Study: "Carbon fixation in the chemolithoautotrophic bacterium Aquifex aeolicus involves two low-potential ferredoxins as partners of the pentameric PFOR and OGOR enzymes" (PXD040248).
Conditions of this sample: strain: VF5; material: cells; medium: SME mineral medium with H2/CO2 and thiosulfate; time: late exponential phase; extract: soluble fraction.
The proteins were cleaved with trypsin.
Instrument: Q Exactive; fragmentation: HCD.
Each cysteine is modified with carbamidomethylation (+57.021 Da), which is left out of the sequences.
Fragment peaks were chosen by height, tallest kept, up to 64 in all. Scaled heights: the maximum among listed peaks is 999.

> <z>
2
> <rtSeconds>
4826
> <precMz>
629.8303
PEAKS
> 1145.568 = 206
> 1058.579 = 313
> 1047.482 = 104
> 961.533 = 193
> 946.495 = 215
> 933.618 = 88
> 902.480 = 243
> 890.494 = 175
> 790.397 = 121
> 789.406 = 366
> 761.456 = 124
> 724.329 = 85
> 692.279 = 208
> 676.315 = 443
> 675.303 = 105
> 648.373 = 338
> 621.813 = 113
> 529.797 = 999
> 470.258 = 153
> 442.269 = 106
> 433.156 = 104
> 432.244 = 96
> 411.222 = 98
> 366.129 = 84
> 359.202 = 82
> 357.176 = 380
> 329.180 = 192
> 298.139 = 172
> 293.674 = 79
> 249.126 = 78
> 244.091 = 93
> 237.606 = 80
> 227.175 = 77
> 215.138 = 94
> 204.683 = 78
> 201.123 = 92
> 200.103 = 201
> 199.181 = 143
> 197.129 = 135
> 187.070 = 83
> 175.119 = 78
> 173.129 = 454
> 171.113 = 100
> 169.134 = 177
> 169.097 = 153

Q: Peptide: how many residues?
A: The peptide has 12 residues.

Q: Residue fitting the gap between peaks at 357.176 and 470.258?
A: Spacing 113.082 -> leucine or isoleucine (L/I), residue mass 113.084.

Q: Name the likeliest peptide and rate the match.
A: {"LGGEIIN[Deamidated]EDAVK": "fairly high, 95%"}

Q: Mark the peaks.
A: b2 at 171.113 | internal GGE at 244.091 | a4 at 329.180 | b4 at 357.176 | y4 at 432.244 | a5 at 442.269 | b5 at 470.258 | y6 at 676.315 | y7 at 789.406 | y8 at 902.480 | y11 at 1145.568

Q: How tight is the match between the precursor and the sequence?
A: Calc. m/z 629.8299, error +0.6 ppm.